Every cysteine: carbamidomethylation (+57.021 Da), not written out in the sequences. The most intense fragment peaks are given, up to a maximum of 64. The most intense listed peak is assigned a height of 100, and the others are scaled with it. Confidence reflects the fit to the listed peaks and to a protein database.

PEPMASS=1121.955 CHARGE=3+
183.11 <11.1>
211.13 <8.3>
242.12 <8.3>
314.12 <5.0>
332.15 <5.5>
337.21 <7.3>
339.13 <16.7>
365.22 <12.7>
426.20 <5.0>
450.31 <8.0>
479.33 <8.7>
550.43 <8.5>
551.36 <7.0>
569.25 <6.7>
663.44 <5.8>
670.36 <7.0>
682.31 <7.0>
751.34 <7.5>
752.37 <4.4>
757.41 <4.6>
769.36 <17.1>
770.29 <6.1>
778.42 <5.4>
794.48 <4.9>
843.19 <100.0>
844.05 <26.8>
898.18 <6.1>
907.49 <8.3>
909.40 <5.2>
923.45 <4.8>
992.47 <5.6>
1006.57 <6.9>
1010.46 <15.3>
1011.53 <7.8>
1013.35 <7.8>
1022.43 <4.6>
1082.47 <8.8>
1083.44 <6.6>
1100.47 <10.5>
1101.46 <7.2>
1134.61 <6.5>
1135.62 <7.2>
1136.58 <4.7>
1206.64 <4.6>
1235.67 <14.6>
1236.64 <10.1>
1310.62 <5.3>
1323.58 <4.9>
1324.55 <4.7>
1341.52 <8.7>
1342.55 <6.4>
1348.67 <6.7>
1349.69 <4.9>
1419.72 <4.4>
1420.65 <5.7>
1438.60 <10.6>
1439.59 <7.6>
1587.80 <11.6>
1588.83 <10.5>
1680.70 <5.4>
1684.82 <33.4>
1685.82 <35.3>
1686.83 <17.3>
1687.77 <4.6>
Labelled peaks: 365.22 -> y3+, 183.11 -> y3++, 479.33 -> y4+, 550.43 -> y5+, 663.44 -> y6+, 332.15 -> y6++, 907.49 -> y8+, 1006.57 -> y9+, 1134.61 -> y10+, 1235.67 -> y11+, 1348.67 -> y12+, 1419.72 -> y13+, 1587.80 -> y15+, 794.48 -> y15++, 1684.82 -> y16+, 843.19 -> y16++, 242.12 -> b2+, 339.13 -> b3+, 923.45 -> b9+, 1010.46 -> b10+, 1341.52 -> b13+, 1438.60 -> b14+, 992.47 -> b10-H2O+, 1323.58 -> b13-H2O+, 1420.65 -> b14-H2O+, 1011.53 -> b10+ isotope, 1236.64 -> y11+ isotope, 1342.55 -> b13+ isotope, 1349.69 -> y12+ isotope, 1439.59 -> b14+ isotope, 1588.83 -> y15+ isotope, 1685.82 -> y16+ isotope
Proposed sequence: LQPPSGTELSPFSPIQPPAAITQVMLLANPLK(+8)
Conf.: 99%
Modified residues: a heavy SILAC label on K32
Elemental formula: C148[13C]6H251N35[15N]2O44S
Share of listed intensity explained: 63%
Bonds covered: 18 of 31
Protein match: ADP-ribosylation factor-binding protein GGA3 (GGA3, Q9NZ52)
Location: 656-687
Organism: Homo sapiens
Measured neutral mass: 3362.843 Da
Residues the ladder does not order: L1-Q2, P4-L9, P11-S13, I15-Q16, P18-A19, M25-L26, P30-K32

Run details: Sampled organism(s): Homo sapiens. What were the spectra measured on? Orbitrap Fusion. The fragment scans are low resolution (about ±0.5 m/z).